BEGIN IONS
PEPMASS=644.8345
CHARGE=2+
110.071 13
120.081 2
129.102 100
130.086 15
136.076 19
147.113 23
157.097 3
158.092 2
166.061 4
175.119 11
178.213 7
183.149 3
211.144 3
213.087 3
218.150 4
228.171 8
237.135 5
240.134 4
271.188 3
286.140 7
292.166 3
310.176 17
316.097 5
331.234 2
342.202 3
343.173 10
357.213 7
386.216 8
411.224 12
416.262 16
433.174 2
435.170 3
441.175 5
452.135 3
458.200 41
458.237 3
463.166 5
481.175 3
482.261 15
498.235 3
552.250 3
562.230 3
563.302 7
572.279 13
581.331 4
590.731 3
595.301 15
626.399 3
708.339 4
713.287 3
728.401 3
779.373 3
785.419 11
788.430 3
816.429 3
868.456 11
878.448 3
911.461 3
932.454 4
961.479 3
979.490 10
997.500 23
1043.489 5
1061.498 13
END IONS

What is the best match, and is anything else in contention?
VKEM[Oxidation]GFVATYK [confident]

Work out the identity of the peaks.
120.08 immonium F, 129.10 y1-H2O, 130.09 y1-NH3, 136.08 immonium Y, 147.11 y1, 211.14 b2-NH3, 228.17 b2, 292.17 y2-H2O, 310.18 y2, 357.21 b3, 411.22 y3, 481.18 int EM[Oxidation]GF, 482.26 y4, 563.30 y10-CH4SO++, 581.33 y5, 595.30 y10++, 708.34 b6, 728.40 y6, 785.42 y7, 868.46 y8-CH4SO, 878.45 b8, 932.45 y8, 961.48 b9-H2O, 979.49 b9, 997.50 y9-CH4SO, 1043.49 y9-H2O, 1061.50 y9

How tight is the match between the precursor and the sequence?
Calculated m/z: 644.8339; error: +0.9 ppm.